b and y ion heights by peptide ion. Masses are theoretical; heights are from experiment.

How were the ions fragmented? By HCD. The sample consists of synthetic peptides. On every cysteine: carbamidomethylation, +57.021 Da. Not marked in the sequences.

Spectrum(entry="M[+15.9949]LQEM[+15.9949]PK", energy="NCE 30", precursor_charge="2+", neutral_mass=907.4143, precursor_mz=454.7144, msms=[(147.1128,744,"y1"),(244.1656,1000,"y2"),(389.1853,38,"b3"),(391.2010,66,"y3"),(520.2436,197,"y4"),(648.3021,240,"y5"),(761.3862,142,"y6")])

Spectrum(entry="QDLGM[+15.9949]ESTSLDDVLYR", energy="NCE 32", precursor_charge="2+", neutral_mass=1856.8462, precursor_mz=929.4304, msms=[(175.1190,361,"y1"),(244.0928,583,"b2"),(338.1823,337,"y2"),(357.1768,283,"b3"),(414.1983,87,"b4"),(451.2664,393,"y3"),(550.3348,616,"y4"),(561.2337,64,"b5"),(665.3617,544,"y5"),(690.2763,39,"b6"),(777.3083,15,"b7"),(780.3887,445,"y6"),(878.3560,18,"b8"),(893.4727,350,"y7"),(980.5048,746,"y8"),(1081.5524,666,"y9"),(1168.5845,1000,"y10"),(1297.6271,625,"y11"),(1444.6625,53,"y12"),(1501.6840,241,"y13"),(1614.7679,47,"y14")])

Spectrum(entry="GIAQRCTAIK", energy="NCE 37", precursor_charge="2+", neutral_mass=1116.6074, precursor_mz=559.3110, msms=[(147.1128,646,"y1"),(171.1128,232,"b2"),(242.1499,39,"b3"),(260.1969,207,"y2"),(331.2340,48,"y3"),(394.1976,47,"b7++"),(429.7162,37,"b8++"),(432.2816,20,"y4"),(438.7396,24,"y7++"),(474.2582,90,"y8++"),(526.3096,58,"b5"),(530.8002,19,"y9++"),(592.3123,29,"y5"),(686.3403,34,"b6"),(787.3879,182,"b7"),(858.4250,1000,"b8"),(876.4720,96,"y7"),(947.5091,297,"y8"),(971.5091,300,"b9")])

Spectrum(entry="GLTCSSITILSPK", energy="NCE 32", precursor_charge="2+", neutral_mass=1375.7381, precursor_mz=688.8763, msms=[(147.1128,98,"y1"),(171.1128,464,"b2"),(244.1656,619,"y2"),(272.1605,244,"b3"),(331.1976,750,"y3"),(432.1911,29,"b4"),(444.2816,230,"y4"),(519.2231,20,"b5"),(553.2997,132,"y10++"),(557.3657,163,"y5"),(603.8235,56,"y11++"),(606.2552,14,"b6"),(658.4134,502,"y6"),(719.3392,7,"b7"),(771.4974,230,"y7"),(820.3869,7,"b8"),(858.5295,473,"y8"),(933.4710,6,"b9"),(945.5615,1000,"y9"),(1105.5922,438,"y10"),(1206.6399,221,"y11")])

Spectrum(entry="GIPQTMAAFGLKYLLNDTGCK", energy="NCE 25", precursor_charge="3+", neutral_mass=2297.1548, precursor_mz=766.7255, msms=[(147.1128,39,"y1"),(171.1128,158,"b2"),(364.1649,24,"y3"),(465.2126,109,"y4"),(497.2718,28,"b5"),(542.2606,46,"y9++"),(606.3081,31,"y10++"),(691.3608,104,"y12++"),(694.2825,93,"y6"),(764.8951,52,"y13++"),(800.4136,88,"y14++"),(807.3665,95,"y7"),(835.9322,154,"y15++"),(901.4524,133,"y16++"),(917.4550,51,"b9"),(920.4506,55,"y8"),(951.9763,569,"y17++"),(1016.0056,138,"y18++"),(1064.5319,1000,"y19++"),(1083.5139,93,"y9")])

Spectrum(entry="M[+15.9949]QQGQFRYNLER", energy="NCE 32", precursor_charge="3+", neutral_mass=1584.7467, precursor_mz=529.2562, msms=[(175.1190,253,"y1"),(276.1013,115,"b2"),(304.1616,29,"y2"),(404.1598,32,"b3"),(417.2456,38,"y3"),(425.7301,108,"y6++"),(499.2643,247,"y7++"),(531.2885,54,"y4"),(563.2936,98,"y8++"),(585.2615,6,"b9++"),(591.8044,992,"y9++"),(655.8336,1000,"y10++"),(694.3519,91,"y5"),(719.8629,286,"y11++")])

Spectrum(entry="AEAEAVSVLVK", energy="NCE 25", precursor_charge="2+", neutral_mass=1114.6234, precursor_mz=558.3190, msms=[(147.1128,64,"y1"),(201.0870,881,"b2"),(246.1812,47,"y2"),(272.1241,301,"b3"),(359.2653,62,"y3"),(401.1667,128,"b4"),(422.7606,13,"y8++"),(458.2791,97,"y9++"),(458.3337,31,"y4"),(472.2038,80,"b5"),(522.8004,25,"y10++"),(545.3657,283,"y5"),(571.2722,52,"b6"),(644.4341,309,"y6"),(658.3043,15,"b7"),(715.4713,541,"y7"),(757.3727,4,"b8"),(844.5139,358,"y8"),(870.4567,24,"b9"),(915.5510,1000,"y9"),(969.5251,8,"b10"),(1044.5935,16,"y10")])

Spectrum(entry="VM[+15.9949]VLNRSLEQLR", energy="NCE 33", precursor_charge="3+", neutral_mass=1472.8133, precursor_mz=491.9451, msms=[(175.1190,50,"y1"),(247.1111,98,"b2"),(288.2030,8,"y2"),(346.1795,16,"b3"),(365.2074,2,"b6++"),(408.7234,3,"b7++"),(416.2616,41,"y3"),(451.2643,17,"y7++"),(459.2636,3,"b4"),(465.2655,7,"b8++"),(508.2858,80,"y8++"),(545.3042,33,"y4"),(564.8278,316,"y9++"),(614.3621,1000,"y10++"),(658.3882,17,"y5"),(687.8798,278,"y11++"),(729.4076,2,"b6"),(745.4203,38,"y6")])

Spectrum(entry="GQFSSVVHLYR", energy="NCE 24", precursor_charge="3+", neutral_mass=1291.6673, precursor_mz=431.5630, msms=[(175.1190,144,"y1"),(186.0873,675,"b2"),(294.6663,99,"y4++"),(338.1823,94,"y2"),(344.2005,187,"y5++"),(393.7347,103,"y6++"),(437.2507,307,"y7++"),(451.2664,154,"y3"),(480.7667,683,"y8++"),(554.3009,1000,"y9++"),(588.3253,426,"y4"),(687.3937,288,"y5"),(786.4621,86,"y6"),(873.4941,79,"y7"),(960.5261,64,"y8")])

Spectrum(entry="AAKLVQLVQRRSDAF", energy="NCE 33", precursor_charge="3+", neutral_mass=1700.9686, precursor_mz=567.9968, msms=[(143.0815,65,"b2"),(166.0863,50,"y1"),(237.1234,11,"y2"),(271.1765,39,"b3"),(306.1974,4,"b6++"),(362.7394,2,"b7++"),(384.2605,112,"b4"),(483.3289,15,"b5"),(489.7594,12,"y8++"),(546.3015,29,"y9++"),(595.2834,6,"y5"),(610.3307,166,"y10++"),(659.8649,647,"y11++"),(716.4070,1000,"y12++"),(724.4716,6,"b7"),(733.4335,7,"b13++"),(768.9521,2,"b14++"),(780.4545,322,"y13++"),(815.9730,54,"y14++")])

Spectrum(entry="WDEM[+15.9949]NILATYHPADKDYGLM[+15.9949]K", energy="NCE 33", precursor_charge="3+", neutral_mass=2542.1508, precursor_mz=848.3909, msms=[(147.1128,248,"y1"),(294.1482,521,"y2"),(302.1135,458,"b2"),(407.2323,102,"y3"),(431.1561,234,"b3"),(464.2537,246,"y4"),(577.2816,248,"y10++"),(578.1915,229,"b4"),(627.3171,524,"y5"),(645.8110,284,"y11++"),(742.3440,158,"y6"),(777.8665,281,"y13++"),(813.3851,435,"y14++"),(869.9271,472,"y15++"),(870.4390,784,"y7"),(926.4691,227,"y16++"),(983.4906,184,"y17++"),(1153.5558,1000,"y10"),(1290.6147,222,"y11")])

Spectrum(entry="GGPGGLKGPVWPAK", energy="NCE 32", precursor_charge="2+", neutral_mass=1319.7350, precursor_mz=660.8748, msms=[(115.0502,3,"b2"),(147.1128,230,"y1"),(212.1030,47,"b3"),(218.1499,137,"y2"),(269.1244,32,"b4"),(315.2027,1000,"y3"),(326.1459,86,"b5"),(361.2032,9,"b9++"),(439.2299,149,"b6"),(441.7634,10,"y8++"),(501.2820,165,"y4"),(503.7771,34,"b11++"),(526.8162,23,"y10++"),(552.3035,69,"b12++"),(555.3269,16,"y11++"),(567.3250,72,"b7"),(587.8220,7,"b13++"),(603.8533,229,"y12++"),(624.3464,80,"b8"),(632.3641,46,"y13++"),(697.4032,42,"y6"),(754.4246,200,"y7"),(820.4676,284,"b10"),(882.5196,152,"y8"),(995.6036,36,"y9"),(1006.5469,479,"b11"),(1052.6251,37,"y10"),(1103.5996,6,"b12"),(1109.6466,57,"y11"),(1174.6367,47,"b13")])

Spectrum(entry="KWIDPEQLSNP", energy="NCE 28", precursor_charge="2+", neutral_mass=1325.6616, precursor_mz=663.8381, msms=[(116.0706,1000,"y1"),(230.1135,150,"y2"),(385.1976,41,"b6++"),(428.2656,109,"b3"),(449.2269,86,"b7++"),(505.7689,47,"b8++"),(543.2925,175,"b4"),(549.2849,113,"b9++"),(769.3879,113,"b6"),(897.4465,220,"b7"),(1010.5306,102,"b8"),(1097.5626,281,"b9"),(1211.6055,239,"b10")])